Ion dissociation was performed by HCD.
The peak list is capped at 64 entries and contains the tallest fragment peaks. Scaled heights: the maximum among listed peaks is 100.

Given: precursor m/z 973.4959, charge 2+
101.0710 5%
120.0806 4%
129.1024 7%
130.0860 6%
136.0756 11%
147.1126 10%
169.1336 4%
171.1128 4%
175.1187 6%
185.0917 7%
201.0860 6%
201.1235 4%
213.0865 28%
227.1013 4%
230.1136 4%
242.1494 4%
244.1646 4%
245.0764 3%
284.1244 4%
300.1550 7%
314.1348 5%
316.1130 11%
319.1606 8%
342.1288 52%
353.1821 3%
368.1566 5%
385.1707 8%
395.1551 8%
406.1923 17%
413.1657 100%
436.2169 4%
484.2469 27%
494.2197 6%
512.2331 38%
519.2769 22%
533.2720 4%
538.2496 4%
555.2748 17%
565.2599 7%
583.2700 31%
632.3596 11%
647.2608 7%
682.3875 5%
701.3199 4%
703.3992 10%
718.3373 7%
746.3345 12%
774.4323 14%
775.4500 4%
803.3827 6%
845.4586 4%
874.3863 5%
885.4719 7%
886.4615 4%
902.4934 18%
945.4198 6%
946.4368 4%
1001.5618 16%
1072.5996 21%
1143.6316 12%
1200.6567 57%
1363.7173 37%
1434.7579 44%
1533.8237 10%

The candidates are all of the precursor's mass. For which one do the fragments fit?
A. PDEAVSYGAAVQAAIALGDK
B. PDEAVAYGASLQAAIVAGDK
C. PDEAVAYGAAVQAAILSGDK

C; PDEAVAYGAAVQAAILSGDK. Count the b and y ions that match: 8 for A, 15 for B and 22 for C.

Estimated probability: 99%
Peak identities: 101.07 is Q immonium, 129.10 is y1-H2O, 130.09 is y1-NH3, 136.08 is Y immonium, 147.11 is y1, 171.11 is int AV, 185.09 is a2, 201.09 is int EA, 201.12 is int LS, 213.09 is b2, 242.15 is int AVA, 245.08 is int DE, 300.16 is int EAV, 314.13 is a3, 316.11 is int DEA, 319.16 is y3, 342.13 is b3, 385.17 is a4, 395.16 is b4-H2O, 406.19 is y4, 413.17 is b4, 494.22 is b5-H2O, 512.23 is b5, 519.28 is y5, 555.27 is a6, 565.26 is b6-H2O, 583.27 is b6, 632.36 is y6, 703.40 is y7, 718.34 is a7, 746.33 is b7, 774.43 is y8, 874.39 is b9, 885.47 is y9-NH3, 902.49 is y9, 1001.56 is y10, 1072.60 is y11, 1143.63 is y12, 1200.66 is y13, 1363.72 is y14, 1434.76 is y15, 1533.82 is y16